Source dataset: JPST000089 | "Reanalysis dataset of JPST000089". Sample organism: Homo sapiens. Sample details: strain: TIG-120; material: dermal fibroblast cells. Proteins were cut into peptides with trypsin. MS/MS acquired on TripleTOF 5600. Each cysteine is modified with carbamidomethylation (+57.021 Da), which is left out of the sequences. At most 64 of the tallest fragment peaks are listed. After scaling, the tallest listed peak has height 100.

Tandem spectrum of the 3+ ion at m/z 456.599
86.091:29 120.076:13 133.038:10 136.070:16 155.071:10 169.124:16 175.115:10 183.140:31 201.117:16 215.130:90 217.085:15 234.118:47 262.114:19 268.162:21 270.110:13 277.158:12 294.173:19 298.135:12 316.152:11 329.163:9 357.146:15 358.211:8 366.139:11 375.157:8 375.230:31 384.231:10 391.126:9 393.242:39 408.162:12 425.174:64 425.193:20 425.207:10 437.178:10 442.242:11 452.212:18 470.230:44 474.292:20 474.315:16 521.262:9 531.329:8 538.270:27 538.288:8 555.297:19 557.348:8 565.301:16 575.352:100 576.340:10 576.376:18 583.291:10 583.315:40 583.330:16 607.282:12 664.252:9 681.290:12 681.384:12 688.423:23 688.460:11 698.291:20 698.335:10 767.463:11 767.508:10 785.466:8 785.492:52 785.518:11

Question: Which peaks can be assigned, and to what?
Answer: y3 at 375.230, y5 at 575.352, y6 at 688.423, y7 at 785.492, y7 2+ at 393.242, b3 at 316.152, b5 at 470.230, b6 at 583.315, y3-NH3 at 358.211, y5-H2O at 557.348, y7-H2O at 767.463, b3-H2O at 298.135, b5-H2O at 452.212, b6-H2O at 565.301, internal DPG at 270.110

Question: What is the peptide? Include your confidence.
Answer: LSDPGIPITVLSR (99%)

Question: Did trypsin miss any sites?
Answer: None.

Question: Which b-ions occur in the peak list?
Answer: b3, b5 and b6.

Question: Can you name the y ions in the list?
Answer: y3, y5, y6 and y7.

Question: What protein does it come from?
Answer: Tyrosine-protein kinase JAK1 (JAK1, P23458), residues 737 to 749.